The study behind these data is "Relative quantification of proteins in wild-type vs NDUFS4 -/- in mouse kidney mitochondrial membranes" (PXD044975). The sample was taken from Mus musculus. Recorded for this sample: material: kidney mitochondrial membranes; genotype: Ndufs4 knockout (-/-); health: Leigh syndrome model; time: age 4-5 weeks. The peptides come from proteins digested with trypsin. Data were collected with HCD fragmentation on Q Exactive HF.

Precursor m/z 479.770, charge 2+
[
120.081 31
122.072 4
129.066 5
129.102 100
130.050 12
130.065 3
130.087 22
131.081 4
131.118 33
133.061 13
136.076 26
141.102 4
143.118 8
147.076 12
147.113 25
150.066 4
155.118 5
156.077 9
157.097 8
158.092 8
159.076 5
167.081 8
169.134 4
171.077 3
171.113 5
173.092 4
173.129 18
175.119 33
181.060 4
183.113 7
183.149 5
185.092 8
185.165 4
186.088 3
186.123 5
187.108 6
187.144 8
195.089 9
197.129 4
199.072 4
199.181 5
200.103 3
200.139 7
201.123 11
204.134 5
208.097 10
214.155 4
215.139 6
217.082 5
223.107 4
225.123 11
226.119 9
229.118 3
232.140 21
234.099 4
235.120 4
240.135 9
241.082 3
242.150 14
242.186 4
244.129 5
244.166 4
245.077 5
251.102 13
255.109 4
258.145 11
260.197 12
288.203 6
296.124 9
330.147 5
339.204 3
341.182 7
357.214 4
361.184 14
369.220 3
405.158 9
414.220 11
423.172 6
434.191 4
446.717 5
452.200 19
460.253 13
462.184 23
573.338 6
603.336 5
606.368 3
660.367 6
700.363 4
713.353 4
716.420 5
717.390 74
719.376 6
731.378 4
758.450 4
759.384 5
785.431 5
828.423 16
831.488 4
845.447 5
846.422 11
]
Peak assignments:
* 158.09 = y_1-NH3
* 175.12 = y_1
* 214.16 = a_2
* 225.12 = b_2-NH3
* 232.14 = y_2
* 240.14 = int GSL-H2O
* 242.15 = b_2
* 258.15 = int GSL
* 357.21 = int GSLV
* 361.18 = y_3
* 414.22 = y_8-H2O 2+
* 460.25 = y_4
* 573.34 = y_5
* 660.37 = y_6
* 700.36 = y_7-NH3
* 717.39 = y_7
* 828.42 = y_8-NH3
* 845.45 = y_8
Possible identities:
  LQGSLVEGR - 0.99
PTMs: none | Formula: C40H71N13O14 | Calculated mass: 957.5243 Da | Explained intensity: 27% | Taxon: Mus musculus | Measured neutral mass: 957.525 Da | Termini: one end was not made by the enzyme